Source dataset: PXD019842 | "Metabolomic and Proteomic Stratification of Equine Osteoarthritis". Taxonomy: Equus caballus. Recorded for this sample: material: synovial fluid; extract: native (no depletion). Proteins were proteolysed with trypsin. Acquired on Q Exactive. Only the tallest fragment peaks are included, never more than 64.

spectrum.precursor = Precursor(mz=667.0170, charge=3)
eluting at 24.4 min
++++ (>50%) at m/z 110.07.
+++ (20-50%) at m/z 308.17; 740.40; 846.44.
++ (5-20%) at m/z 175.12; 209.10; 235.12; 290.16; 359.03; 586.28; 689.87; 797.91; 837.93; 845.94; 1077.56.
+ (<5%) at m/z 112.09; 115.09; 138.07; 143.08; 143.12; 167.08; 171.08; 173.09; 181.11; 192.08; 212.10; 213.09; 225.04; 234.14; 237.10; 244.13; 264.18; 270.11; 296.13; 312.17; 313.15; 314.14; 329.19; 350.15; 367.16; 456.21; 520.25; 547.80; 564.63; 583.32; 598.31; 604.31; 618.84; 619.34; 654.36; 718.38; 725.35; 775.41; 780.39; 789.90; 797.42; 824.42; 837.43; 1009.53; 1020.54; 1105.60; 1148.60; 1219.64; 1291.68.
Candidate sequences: {"VAHPN(deam)TAAAAGPVVRPC(cam)PGR": "firm, 99%"}
Modifications: deamidation on N5 and carbamidomethylation on C17 | Theoretical neutral mass: 1998.0218 Da | Error: +3.7 ppm | Matched intensity: 85% | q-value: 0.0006 | Source protein: Alpha-2-HS-glycoprotein (AHSG, A0A5F5Q0V8) | Organism: Equus caballus | Neutral mass: 1998.029 Da
Ions assigned: 110.07 -> H immonium, 112.09 -> R-17 immonium, 115.09 -> internal AA-28, 143.08 -> internal AA, 143.12 -> a2, 173.09 -> internal TA, 175.12 -> y1, 181.11 -> internal AH-28, 209.10 -> internal AH, 213.09 -> internal PN(deam), 235.12 -> internal HP, 244.13 -> internal TAA, 290.16 -> b3-18, 296.13 -> internal PN(deam)T-18, 308.17 -> b3, 312.17 -> y3-17, 314.14 -> internal PN(deam)T, 329.19 -> y3, 350.15 -> internal HPN(deam), 456.21 -> internal PN(deam)TAA, 520.25 -> b5, 547.80 -> y10^2+, 564.63 -> y17^3+, 583.32 -> y11^2+, 586.28 -> y5, 618.84 -> y12^2+, 619.34 -> y12^2+ isotope, 654.36 -> y13^2+, 689.87 -> y14^2+, 725.35 -> y6-17, 740.40 -> y15^2+, 797.91 -> y16^2+, 824.42 -> y7-17, 837.43 -> y17-18^2+, 837.93 -> y17-17^2+, 846.44 -> y17^2+, 1020.54 -> y9-17, 1077.56 -> y10-17, 1148.60 -> y11-17, 1219.64 -> y12-17